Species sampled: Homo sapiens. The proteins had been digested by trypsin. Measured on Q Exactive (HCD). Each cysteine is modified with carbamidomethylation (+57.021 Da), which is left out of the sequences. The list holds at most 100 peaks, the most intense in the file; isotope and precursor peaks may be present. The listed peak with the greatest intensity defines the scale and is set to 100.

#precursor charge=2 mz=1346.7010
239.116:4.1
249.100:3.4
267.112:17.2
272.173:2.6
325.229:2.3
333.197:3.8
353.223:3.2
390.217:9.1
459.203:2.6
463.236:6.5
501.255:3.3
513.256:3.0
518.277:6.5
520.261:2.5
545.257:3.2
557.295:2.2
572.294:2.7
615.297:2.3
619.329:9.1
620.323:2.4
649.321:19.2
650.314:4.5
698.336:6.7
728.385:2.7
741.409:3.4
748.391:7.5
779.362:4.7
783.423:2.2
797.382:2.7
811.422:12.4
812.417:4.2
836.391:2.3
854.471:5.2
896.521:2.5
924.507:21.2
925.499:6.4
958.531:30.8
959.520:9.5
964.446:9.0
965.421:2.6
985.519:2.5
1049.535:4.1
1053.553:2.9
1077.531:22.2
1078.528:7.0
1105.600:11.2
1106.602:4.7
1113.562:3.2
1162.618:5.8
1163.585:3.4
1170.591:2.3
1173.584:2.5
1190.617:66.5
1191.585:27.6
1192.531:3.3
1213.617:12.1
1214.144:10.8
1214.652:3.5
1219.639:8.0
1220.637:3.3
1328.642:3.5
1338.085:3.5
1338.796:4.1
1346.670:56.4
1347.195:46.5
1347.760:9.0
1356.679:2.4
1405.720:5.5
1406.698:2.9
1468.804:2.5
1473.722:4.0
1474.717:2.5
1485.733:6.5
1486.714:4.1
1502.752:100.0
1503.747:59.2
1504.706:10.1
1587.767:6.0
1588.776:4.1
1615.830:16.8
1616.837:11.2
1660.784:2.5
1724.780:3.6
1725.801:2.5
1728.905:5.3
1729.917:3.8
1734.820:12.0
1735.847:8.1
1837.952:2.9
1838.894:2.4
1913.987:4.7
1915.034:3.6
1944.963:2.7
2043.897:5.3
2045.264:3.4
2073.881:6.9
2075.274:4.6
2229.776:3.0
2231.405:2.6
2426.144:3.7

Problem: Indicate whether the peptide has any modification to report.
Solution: No, none.

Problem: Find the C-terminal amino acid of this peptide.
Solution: That is lysine (K).

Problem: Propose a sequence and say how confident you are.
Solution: HEPVGVCGQIIPWNFPLVMQGWK (99%)

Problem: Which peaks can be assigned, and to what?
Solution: y2 (333.197); y3 (390.217); y4 (518.277); y5 (649.321); y6 (748.391); y8 (958.531); y9 (1105.600); y10 (1219.639); y11 (1405.720); y12 (1502.752); y13 (1615.830); y14 (1728.905); y16 (1913.987); y21^2+ (1213.617); b2 (267.112); b4 (463.236); b5 (520.261); b6 (619.329); b7 (779.362); b8 (836.391); b9 (964.446); b10 (1077.531); b11 (1190.617); b13 (1473.722); b14 (1587.767); b15 (1734.820); b17 (1944.963); y4-NH3 (501.255); y12-NH3 (1485.733); b2-H2O (249.100); b11-NH3 (1173.584); b13-H2O^2+ (728.385); a2 (239.116); a10 (1049.535); a11 (1162.618); internal PVGV (353.223); internal CGQI (459.203); internal PVGVC (513.256); internal PWNF (545.257); b10 isotope (1078.528); y9 isotope (1106.602); y10 isotope (1220.637); b13 isotope (1474.717); y12 isotope (1503.747); b14 isotope (1588.776); y13 isotope (1616.837); y14 isotope (1729.917)